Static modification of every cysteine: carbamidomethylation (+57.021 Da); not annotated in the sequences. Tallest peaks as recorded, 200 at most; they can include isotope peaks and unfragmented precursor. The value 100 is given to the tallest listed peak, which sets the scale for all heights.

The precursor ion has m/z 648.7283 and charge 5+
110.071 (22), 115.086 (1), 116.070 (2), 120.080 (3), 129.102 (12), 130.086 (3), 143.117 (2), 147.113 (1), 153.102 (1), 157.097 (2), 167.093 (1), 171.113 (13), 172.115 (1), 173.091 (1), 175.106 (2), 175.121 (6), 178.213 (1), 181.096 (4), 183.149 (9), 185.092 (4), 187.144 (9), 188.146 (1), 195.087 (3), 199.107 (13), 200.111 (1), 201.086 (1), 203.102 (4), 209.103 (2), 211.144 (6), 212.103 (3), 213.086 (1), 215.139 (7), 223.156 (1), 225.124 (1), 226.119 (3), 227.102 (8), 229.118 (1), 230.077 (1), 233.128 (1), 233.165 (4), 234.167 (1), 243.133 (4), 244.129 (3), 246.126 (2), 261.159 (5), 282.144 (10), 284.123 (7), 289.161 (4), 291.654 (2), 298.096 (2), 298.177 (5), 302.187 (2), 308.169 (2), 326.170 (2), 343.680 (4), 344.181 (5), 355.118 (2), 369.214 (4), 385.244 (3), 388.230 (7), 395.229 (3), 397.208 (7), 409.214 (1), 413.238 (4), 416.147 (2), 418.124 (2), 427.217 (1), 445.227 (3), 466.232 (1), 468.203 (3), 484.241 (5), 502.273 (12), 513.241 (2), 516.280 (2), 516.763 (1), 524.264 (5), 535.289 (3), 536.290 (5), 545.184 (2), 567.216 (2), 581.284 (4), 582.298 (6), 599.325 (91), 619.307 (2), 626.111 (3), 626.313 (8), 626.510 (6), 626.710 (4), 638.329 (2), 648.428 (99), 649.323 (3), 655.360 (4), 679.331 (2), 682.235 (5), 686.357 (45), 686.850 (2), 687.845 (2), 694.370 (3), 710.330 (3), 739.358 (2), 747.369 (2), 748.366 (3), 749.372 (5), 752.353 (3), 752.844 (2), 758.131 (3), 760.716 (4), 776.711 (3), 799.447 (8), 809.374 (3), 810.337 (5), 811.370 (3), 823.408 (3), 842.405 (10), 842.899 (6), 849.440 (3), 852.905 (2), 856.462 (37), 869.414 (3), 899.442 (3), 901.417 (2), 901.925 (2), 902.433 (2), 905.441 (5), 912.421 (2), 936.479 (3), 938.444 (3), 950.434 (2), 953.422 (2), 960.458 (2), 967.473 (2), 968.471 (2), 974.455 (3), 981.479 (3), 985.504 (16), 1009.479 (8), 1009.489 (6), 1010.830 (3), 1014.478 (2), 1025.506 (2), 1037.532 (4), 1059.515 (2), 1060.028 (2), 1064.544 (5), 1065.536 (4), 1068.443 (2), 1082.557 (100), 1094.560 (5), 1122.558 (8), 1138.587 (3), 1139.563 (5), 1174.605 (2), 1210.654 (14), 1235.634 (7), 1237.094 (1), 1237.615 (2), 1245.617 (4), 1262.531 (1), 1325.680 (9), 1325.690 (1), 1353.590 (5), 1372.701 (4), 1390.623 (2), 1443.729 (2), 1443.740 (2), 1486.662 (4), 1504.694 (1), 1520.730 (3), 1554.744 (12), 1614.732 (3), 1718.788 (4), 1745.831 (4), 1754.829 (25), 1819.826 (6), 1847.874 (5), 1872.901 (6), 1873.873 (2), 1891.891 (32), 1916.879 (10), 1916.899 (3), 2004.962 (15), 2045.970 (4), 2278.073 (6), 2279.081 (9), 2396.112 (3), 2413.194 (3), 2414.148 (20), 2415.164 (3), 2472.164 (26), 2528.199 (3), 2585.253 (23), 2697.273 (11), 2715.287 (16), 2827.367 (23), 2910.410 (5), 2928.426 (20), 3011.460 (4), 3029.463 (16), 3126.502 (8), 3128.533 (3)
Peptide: LPTTLELGHCIIHAENDDKPEGLSPNVNR (prob. 0.99)
Precursor error: +0.3 ppm
Matched intensity: 65%
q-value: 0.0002
Precursor neutral mass: 3238.605 Da
Residues whose order the peaks leave open: G8-H9, N16-D17
Peak identities: 110.071: immonium H | 143.117: int(LG-CO) | 157.097: int(SP-CO) | 167.093: int(GH-CO) | 171.113: int(LG) | 172.115: int(LG) M+1 | 173.091: int(AE-CO) | 175.106: int(TT-CO) | 175.121: y1+ | 181.096: int(PT-H2O) | 183.149: a2+ | 185.092: int(SP) | 187.144: int(TL-CO) | 188.146: int(TL-CO) M+1 | 195.087: int(GH) | 199.107: int(PT) | 200.111: int(PT) M+1 | 201.086: int(AE) | 203.102: int(TT) | 209.103: int(HA) | 211.144: b2+ | 212.103: int(PN) | 215.139: int(TL) | 225.124: int(LE-H2O) | 227.102: int(PE) | 230.077: int(ND) | 243.133: int(LE) | 244.129: int(DK) | 284.123: int(PEG) | 289.161: y2+ | 291.654: y5-NH3++ | 298.096: int(HC) | 298.177: int(LSP) | 308.169: int(LGH) | 326.170: int(TLE-H2O) | 343.680: y6++ | 344.181: int(TLE) | 355.118: int(GHC) | 385.244: a4+ | 388.230: y3+ | 395.229: b4-H2O+ | 397.208: int(PEGL) | 413.238: b4+ | 445.227: int(TTLE) | 468.203: int(LGHC) | 484.241: int(PEGLS) | 502.273: y4+ | 524.264: int(HCII) | 582.298: y5-NH3+ | 599.325: y5+ | 626.111: y28^5 | 626.313: y28^5 M+1 | 626.510: y28^5 M+2 | 626.710: y28^5 M+3 | 655.360: b6+ | 686.357: y6+ | 799.447: y7+ | 842.405: y15++ | 856.462: y8+ | 869.414: y16-NH3++ | 905.441: y24+++ | 968.471: y9-NH3+ | 985.504: y9+ | 1064.544: y10-H2O+ | 1082.557: y10+ | 1094.560: a10+ | 1122.558: b10+ | 1210.654: y11+ | 1235.634: b11+ | 1325.680: y12+ | 1554.744: y14+ | 1754.829: y16+ | 1873.873: y17-H2O+ | 1891.891: y17+ | 2004.962: y18+ | 2278.073: y20+ | 2279.081: y20+ M+1 | 2472.164: y22+ | 2585.253: y23+ | 2697.273: y24-NH3+ | 2827.367: y25+ | 2910.410: y26-H2O+ | 2928.426: y26+ | 3011.460: y27-H2O+ | 3029.463: y27+ | 3126.502: y28+

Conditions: The sample: material: cells. For digestion, trypsin was used. What were the spectra measured on? Orbitrap Fusion Lumos.